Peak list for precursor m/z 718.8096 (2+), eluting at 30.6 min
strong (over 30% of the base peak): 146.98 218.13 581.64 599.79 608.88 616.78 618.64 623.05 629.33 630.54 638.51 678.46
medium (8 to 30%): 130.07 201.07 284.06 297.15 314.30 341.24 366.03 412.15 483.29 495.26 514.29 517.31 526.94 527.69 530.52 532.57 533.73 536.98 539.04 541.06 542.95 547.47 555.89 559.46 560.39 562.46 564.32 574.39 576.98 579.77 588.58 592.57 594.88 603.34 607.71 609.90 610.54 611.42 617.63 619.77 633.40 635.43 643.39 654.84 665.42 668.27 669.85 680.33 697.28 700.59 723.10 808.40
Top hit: MYAEQGQPADGAAQ, probability 0.99
Modified residues: none
Chemical formula: C59H89N17O23S
Matched intensity: 25%
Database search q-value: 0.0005
Neutral mass: 1435.605 Da
Peptide ends: one end was not made by the enzyme
Ions assigned: 629.33 (y7) | 146.98 (y1) | 218.13 (y2) | 623.05 (b5) | 808.40 (b7) | 130.07 (y1-NH3) | 201.07 (y2-NH3) | 495.26 (b4) | 680.33 (b6) | 366.03 (b3)

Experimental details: Digestion protease: trypsin. Which instrument and fragmentation? Orbitrap Fusion and HCD. MS2 resolution: low (0.5 m/z tolerance).